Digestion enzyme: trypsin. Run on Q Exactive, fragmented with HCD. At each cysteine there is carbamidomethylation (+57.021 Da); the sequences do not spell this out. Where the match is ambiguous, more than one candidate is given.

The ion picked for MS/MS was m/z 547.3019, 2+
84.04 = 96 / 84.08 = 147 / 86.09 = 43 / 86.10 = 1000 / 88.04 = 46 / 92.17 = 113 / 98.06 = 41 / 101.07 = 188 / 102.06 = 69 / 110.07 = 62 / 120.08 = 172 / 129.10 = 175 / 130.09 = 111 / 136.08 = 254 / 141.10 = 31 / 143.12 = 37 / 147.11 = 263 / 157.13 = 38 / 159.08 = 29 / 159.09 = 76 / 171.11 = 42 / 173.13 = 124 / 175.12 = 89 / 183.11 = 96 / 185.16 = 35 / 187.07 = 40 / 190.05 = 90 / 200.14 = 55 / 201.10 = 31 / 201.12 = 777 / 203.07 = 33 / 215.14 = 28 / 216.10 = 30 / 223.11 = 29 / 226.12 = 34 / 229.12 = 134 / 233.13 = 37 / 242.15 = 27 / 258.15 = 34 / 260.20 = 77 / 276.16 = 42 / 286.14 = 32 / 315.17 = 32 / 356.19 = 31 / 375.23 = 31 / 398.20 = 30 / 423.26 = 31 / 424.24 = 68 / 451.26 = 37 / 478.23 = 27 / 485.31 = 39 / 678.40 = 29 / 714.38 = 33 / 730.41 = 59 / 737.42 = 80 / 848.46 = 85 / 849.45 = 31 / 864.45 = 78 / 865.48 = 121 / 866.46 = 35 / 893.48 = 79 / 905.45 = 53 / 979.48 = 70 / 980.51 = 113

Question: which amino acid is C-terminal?
That is lysine (K).

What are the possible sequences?
LSYNQLVEK (high)

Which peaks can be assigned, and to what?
{"imm(L/I)": 86.10, "b2": 201.12, "y1": 147.11, "imm(Y)": 136.08, "imm(Q)": 101.07, "y1-H2O": 129.10, "imm(K-NH3)": 84.08, "int. VE": 229.12, "a2": 173.13, "y8": 980.51, "y1-NH3": 130.09, "imm(E-H2O)": 84.04, "b2-H2O": 183.11, "y7": 893.48, "imm(E)": 102.06, "y6": 730.41, "y2": 276.16, "y2-H2O": 258.15, "y3": 375.23, "int. NQL": 356.19, "int. QL": 242.15, "b4": 478.23}

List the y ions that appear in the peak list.
y1, y2, y3, y6, y7 and y8.

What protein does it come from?
Ubiquitin carboxyl-terminal hydrolase MINDY-1 (Mindy1, Q76LS9), residues 256 to 264.

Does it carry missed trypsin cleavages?
Count: 0.

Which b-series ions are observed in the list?
b2 and b4.